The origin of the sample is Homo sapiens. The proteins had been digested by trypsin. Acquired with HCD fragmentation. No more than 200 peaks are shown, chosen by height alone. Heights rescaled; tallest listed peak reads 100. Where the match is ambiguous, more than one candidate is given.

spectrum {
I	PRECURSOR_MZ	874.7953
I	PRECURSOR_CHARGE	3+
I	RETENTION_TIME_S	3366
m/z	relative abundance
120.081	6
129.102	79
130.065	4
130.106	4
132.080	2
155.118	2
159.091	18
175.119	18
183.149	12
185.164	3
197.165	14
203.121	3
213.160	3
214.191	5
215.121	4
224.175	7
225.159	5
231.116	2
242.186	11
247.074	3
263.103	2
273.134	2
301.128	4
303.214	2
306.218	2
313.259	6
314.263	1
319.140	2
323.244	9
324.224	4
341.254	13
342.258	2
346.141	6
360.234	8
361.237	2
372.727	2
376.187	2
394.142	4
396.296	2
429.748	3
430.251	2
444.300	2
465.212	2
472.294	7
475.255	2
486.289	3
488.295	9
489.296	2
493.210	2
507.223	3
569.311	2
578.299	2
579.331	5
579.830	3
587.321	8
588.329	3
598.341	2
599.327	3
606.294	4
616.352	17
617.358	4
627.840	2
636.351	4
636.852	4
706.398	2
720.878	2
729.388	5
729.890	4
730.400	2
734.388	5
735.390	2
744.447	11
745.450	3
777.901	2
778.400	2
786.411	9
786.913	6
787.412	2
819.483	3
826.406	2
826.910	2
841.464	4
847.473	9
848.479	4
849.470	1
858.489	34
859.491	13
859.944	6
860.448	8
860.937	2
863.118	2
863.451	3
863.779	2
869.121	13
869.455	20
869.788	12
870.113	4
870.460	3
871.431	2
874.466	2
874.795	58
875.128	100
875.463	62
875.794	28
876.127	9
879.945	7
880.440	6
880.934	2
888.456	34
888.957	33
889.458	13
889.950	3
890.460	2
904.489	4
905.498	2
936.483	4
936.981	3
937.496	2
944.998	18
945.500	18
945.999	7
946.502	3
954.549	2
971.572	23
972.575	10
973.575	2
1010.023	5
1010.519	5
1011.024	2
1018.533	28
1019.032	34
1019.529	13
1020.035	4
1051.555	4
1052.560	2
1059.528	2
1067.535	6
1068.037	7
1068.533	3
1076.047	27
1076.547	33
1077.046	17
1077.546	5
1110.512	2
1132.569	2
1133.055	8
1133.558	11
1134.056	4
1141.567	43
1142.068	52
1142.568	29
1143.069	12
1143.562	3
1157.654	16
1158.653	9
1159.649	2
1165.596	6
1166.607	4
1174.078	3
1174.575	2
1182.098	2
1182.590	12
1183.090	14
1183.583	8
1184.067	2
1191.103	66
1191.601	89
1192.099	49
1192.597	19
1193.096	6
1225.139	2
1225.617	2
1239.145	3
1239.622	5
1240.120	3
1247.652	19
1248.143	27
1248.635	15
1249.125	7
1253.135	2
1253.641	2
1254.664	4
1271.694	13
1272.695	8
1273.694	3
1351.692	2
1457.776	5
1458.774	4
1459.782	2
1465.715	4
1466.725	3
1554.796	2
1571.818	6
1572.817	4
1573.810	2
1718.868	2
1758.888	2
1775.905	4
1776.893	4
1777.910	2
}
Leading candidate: KIVMDFLGFNWNWINKQQGKR
Conf.: confident
Modifications: none
Elemental formula: C122H184N34O29S
Calculated monoisotopic mass: 2621.3689 Da
Precursor error: -1.8 ppm
Backbone bonds with an ion: 20 of 20
Observed mass: 2621.364 Da
Labelled peaks: 175.12 (y_1 +R); 303.21 (y_2 +K); 360.23 (y_3 +G); 488.30 (y_4 +Q); 616.35 (y_5 +Q); 744.45 (y_6 +K); 372.73 (y_6++); 858.49 (y_7 +N); 429.75 (y_7++); 971.57 (y_8 +I); 486.29 (y_8++); 1157.65 (y_9 +W); 579.33 (y_9++); 1271.69 (y_10 +N); 636.35 (y_10++); 1457.78 (y_11 +W); 729.39 (y_11++); 1571.82 (y_12 +N); 786.41 (y_12++); 859.94 (y_13++ +F); 1775.91 (y_14 +G); 888.46 (y_14++); 945.00 (y_15++ +L); 1018.53 (y_16++ +F); 1076.05 (y_17++ +D); 1141.57 (y_18++ +M); 1191.10 (y_19++ +V); 1247.65 (y_20++ +I); 242.19 (b_2 +KI); 341.25 (b_3 +V); 472.29 (b_4 +M); 587.32 (b_5 +D); 734.39 (b_6 +F); 847.47 (b_7 +L); 904.49 (b_8 +G); 1051.56 (b_9 +F); 1165.60 (b_10 +N); 1351.69 (b_11 +W); 1465.72 (b_12 +N); 826.41 (b_13++ +W); 599.33 (y_5-NH3); 841.46 (y_7-NH3); 954.55 (y_8-NH3); 1254.66 (y_10-NH3); 627.84 (y_10-NH3++); 720.88 (y_11-NH3++); 1554.80 (y_12-NH3); 777.90 (y_12-NH3++); 1758.89 (y_14-NH3); 879.95 (y_14-NH3++); 936.48 (y_15-NH3++); 1010.02 (y_16-NH3++); 1067.54 (y_17-NH3++); 1132.57 (y_18-H2O++); 1133.06 (y_18-NH3++); 1182.10 (y_19-H2O++); 1182.59 (y_19-NH3++); 224.18 (b_2-H2O); 225.16 (b_2-NH3); 323.24 (b_3-H2O); 324.22 (b_3-NH3); 569.31 (b_5-H2O); 1059.53 (b_17-NH3++); 214.19 (a_2); 313.26 (a_3); 444.30 (a_4); 706.40 (a_6); 819.48 (a_7); 869.12 (prec-NH3+++); 874.80 (prec+++); 185.16 (int(IV-CO)); 203.12 (int(VM-CO)); 213.16 (int(IV)); 231.12 (int(VM)); 247.07 (int(MD)); 263.10 (int(DF)); 273.13 (int(NW-CO)); 301.13 (int(NW)); 319.14 (int(GFN)); 346.14 (int(VMD)); 376.19 (int(DFL)); 394.14 (int(MDF)); 493.21 (int(VMDF)); 507.22 (int(MDFL)); 120.08 (immonium F); 159.09 (immonium W); 314.26 (a_3 isotope); 342.26 (b_3 isotope); 361.24 (y_3 isotope); 430.25 (y_7++ isotope); 489.30 (y_4 isotope); 579.83 (y_9++ isotope); 588.33 (b_5 isotope); 617.36 (y_5 isotope); 636.85 (y_10++ isotope); 729.89 (y_11++ isotope); 735.39 (b_6 isotope); 745.45 (y_6 isotope); 778.40 (y_12-NH3++ isotope); 786.91 (y_12++ isotope); 787.41 (y_12++ 2nd isotope); 826.91 (b_13++ isotope); 848.48 (b_7 isotope); 859.49 (y_7 isotope); 860.45 (y_13++ isotope); 869.46 (prec-NH3+++ isotope); 869.79 (prec-NH3+++ 2nd isotope); 875.13 (prec+++ isotope); 875.46 (prec+++ 2nd isotope); 875.79 (prec+++ 3rd isotope); 880.44 (y_14-NH3++ isotope); 888.96 (y_14++ isotope); 889.46 (y_14++ 2nd isotope); 905.50 (b_8 isotope); 936.98 (y_15-NH3++ isotope); 945.50 (y_15++ isotope); 946.00 (y_15++ 2nd isotope); 946.50 (y_15++ 3rd isotope); 972.58 (y_8 isotope); 973.58 (y_8 2nd isotope); 1010.52 (y_16-NH3++ isotope); 1011.02 (y_16-NH3++ 2nd isotope); 1019.03 (y_16++ isotope); 1019.53 (y_16++ 2nd isotope); 1020.04 (y_16++ 3rd isotope); 1052.56 (b_9 isotope); 1068.04 (y_17-NH3++ isotope); 1068.53 (y_17-NH3++ 2nd isotope); 1076.55 (y_17++ isotope); 1077.05 (y_17++ 2nd isotope); 1077.55 (y_17++ 3rd isotope); 1133.56 (y_18-NH3++ isotope); 1134.06 (y_18-NH3++ 2nd isotope); 1142.07 (y_18++ isotope); 1142.57 (y_18++ 2nd isotope); 1143.07 (y_18++ 3rd isotope); 1158.65 (y_9 isotope); 1159.65 (y_9 2nd isotope); 1166.61 (b_10 isotope); 1183.09 (y_19-NH3++ isotope); 1183.58 (y_19-NH3++ 2nd isotope); 1191.60 (y_19++ isotope); 1192.10 (y_19++ 2nd isotope); 1192.60 (y_19++ 3rd isotope); 1248.14 (y_20++ isotope); 1248.64 (y_20++ 2nd isotope); 1272.70 (y_10 isotope); 1273.69 (y_10 2nd isotope); 1458.77 (y_11 isotope); 1459.78 (y_11 2nd isotope); 1466.73 (b_12 isotope); 1572.82 (y_12 isotope); 1573.81 (y_12 2nd isotope); 1776.89 (y_14 isotope); 1777.91 (y_14 2nd isotope)